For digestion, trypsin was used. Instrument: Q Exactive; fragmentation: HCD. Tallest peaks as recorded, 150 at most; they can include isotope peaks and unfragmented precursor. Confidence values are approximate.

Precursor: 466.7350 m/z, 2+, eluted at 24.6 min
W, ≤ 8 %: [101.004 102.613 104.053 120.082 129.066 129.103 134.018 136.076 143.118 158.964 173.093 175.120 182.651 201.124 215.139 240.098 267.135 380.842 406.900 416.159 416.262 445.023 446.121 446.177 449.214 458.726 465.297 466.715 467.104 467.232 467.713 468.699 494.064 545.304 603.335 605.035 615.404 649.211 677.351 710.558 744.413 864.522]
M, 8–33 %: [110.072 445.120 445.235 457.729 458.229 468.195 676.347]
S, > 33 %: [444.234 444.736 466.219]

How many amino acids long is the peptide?
The peptide is 7 residues long.

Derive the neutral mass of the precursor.
931.455 Da, where the mass equals 2 times (m/z − 1.00728).

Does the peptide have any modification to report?
No reportable modification.

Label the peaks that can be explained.
imm(M) at 104.053, y1 at 175.120, b2-17 at 240.098, y3 at 416.262, prec-18^2+ at 457.729, prec-18^2+ M+1 at 458.229, prec-18^2+ M+2 at 458.726, y4 at 545.304, y5 at 676.347, y5 M+1 at 677.351

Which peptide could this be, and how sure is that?
QQMEQLR
Match confidence: 95%

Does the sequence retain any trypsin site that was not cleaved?
It has none.